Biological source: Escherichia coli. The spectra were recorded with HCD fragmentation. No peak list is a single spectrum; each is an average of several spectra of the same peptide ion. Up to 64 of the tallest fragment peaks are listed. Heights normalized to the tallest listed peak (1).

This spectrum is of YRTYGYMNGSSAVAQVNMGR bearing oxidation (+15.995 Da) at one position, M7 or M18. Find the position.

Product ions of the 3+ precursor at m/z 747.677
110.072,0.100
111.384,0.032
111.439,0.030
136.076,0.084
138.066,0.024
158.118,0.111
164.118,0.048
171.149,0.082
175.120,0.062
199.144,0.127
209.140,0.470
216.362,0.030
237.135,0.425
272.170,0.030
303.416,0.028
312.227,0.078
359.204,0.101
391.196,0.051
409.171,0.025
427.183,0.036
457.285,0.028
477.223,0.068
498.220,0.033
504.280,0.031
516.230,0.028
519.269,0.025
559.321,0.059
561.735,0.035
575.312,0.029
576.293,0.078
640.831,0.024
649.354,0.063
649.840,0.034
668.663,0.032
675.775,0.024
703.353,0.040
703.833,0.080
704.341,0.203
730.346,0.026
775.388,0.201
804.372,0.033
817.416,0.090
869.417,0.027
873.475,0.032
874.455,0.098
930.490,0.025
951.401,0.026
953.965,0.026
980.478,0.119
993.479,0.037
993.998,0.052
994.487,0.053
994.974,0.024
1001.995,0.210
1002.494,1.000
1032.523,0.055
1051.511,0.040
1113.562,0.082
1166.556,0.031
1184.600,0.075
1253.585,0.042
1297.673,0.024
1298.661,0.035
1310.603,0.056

Take y6 at 704.341, y7 at 775.388 and y8 at 874.455: this evidence fits M7 and not M18. It sits on M7: YRTYGYM(ox)NGSSAVAQVNMGR.

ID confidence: 99%
Fragment ions: 136.076 -> Y immonium | 175.120 -> y1 | 477.223 -> y4 | 561.735 -> b9^2+ | 576.293 -> y5 | 675.775 -> b12-NH3^2+ | 704.341 -> y6 | 775.388 -> y7 | 804.372 -> b6 | 874.455 -> y8 | 951.401 -> b7 | 1032.523 -> y10